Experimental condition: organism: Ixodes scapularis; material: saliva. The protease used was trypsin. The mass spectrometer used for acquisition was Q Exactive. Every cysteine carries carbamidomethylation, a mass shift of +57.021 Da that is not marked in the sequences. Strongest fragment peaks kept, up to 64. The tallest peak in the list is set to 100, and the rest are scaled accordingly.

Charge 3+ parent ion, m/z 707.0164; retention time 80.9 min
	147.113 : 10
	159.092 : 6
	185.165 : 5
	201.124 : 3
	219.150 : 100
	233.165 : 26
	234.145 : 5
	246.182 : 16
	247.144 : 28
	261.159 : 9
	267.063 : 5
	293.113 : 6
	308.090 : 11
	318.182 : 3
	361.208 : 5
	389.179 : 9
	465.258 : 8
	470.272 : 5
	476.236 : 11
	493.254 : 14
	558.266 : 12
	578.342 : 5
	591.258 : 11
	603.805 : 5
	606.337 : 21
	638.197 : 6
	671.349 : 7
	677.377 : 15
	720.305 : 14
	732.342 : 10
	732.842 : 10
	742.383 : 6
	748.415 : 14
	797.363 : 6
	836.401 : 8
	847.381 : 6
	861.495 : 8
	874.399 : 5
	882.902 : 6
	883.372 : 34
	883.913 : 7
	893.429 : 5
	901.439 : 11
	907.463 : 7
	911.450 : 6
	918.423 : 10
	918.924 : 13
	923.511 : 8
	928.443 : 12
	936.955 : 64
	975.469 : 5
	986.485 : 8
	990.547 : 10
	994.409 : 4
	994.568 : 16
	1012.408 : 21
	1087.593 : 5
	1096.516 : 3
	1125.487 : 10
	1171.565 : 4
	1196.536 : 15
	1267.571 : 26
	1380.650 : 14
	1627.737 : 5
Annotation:
| m/z | ion |
|---|---|
| 147.11 | y1 +K |
| 246.18 | y2 +V |
| 361.21 | y3 +D |
| 476.24 | y4 +D |
| 591.26 | y5 +D |
| 720.31 | y6 +E |
| 883.37 | y7 +Y |
| 1012.41 | y8 +E |
| 1125.49 | y9 +L |
| 1196.54 | y10 +A |
| 1267.57 | y11 +A |
| 1380.65 | y12 +L |
| 901.44 | y16²⁺ |
| 936.96 | y17²⁺ +A |
| 986.49 | y18²⁺ +V |
| 247.14 | b2 +FV |
| 318.18 | b3 +A |
| 923.51 | b9 |
| 994.41 | y8-H2O |
| 470.27 | b5-H2O |
| 219.15 | a2 |
| 293.11 | internal EY |
Top hit: FVAGLNHLAALEYEDDDVK
Confidence: 0.99
Molecular formula: C95H143N23O32
Calculated mass: 2118.0269 Da
Explained intensity: 54%
Bonds covered: 15 of 18
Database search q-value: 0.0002
Protein's organism: Ixodes scapularis
Neutral mass: 2118.027 Da